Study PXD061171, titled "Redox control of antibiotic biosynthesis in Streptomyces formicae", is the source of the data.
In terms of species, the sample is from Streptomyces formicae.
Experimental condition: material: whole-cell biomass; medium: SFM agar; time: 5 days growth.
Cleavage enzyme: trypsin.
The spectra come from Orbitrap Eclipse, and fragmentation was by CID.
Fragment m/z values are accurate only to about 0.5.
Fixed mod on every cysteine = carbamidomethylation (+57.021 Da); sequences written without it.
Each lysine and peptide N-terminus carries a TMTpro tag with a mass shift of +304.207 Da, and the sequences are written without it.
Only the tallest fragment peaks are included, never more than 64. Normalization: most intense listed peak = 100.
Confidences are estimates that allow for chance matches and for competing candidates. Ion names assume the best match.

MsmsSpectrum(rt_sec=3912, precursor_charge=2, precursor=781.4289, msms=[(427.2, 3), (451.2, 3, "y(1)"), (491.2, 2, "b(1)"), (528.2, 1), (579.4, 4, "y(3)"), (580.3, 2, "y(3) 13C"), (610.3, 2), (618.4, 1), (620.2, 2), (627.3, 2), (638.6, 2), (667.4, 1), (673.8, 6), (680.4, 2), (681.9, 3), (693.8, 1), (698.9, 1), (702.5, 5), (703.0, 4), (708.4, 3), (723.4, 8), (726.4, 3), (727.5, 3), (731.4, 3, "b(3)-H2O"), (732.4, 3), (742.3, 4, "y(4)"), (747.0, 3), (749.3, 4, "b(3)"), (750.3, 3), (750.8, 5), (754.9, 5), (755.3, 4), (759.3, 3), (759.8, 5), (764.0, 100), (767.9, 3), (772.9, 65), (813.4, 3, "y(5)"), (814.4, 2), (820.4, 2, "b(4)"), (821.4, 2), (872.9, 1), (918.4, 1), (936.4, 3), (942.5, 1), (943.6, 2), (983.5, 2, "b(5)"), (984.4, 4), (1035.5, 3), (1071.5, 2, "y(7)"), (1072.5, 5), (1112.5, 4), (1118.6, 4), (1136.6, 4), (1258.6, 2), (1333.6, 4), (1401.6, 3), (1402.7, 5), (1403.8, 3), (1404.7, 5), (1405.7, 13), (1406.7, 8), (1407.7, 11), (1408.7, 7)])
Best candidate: WEEAYGAK [99%]
Modifications: only the fixed ones
Calculated monoisotopic mass: 1560.8433 Da
Intensity explained: 8%
Backbone bonds with an ion: 5 of 7
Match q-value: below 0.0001
Neutral mass: 1560.843 Da
Order taken from the database: G6-A7